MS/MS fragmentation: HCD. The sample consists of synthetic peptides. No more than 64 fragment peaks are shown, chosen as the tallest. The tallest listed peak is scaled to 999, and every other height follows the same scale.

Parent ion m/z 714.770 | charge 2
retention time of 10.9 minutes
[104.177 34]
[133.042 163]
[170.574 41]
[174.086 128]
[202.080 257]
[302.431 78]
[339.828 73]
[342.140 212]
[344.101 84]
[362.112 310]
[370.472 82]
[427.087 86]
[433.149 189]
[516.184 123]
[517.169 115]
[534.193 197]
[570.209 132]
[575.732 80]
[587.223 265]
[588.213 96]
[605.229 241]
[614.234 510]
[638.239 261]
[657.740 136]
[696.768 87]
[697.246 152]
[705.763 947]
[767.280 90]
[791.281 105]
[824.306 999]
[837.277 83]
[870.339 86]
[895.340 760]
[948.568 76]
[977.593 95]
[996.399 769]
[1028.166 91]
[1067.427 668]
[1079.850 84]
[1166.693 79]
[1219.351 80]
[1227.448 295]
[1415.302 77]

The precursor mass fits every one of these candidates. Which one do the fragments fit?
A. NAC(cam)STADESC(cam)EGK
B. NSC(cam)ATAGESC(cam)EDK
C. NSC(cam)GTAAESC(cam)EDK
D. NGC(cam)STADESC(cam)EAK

Choice B, NSC(cam)ATAGESC(cam)EDK. Matched b and y ions stand at 7 for A, 14 for B, 8 for C and 1 for D.

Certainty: 99%
Interpreted peaks: 133.042: immonium C(cam); 174.086: a(2); 202.080: b(2); 344.101: b(3)-18; 362.112: b(3); 433.149: b(4); 516.184: b(5)-18; 517.169: b(5)-17; 534.193: b(5); 587.223: b(6)-18; 588.213: b(6)-17; 605.229: b(6); 614.234: y(11)^2+; 638.239: y(5); 657.740: y(12)^2+; 705.763: precursor-18^2+; 767.280: y(6); 791.281: b(8); 824.306: y(7); 895.340: y(8); 996.399: y(9); 1067.427: y(10); 1227.448: y(11)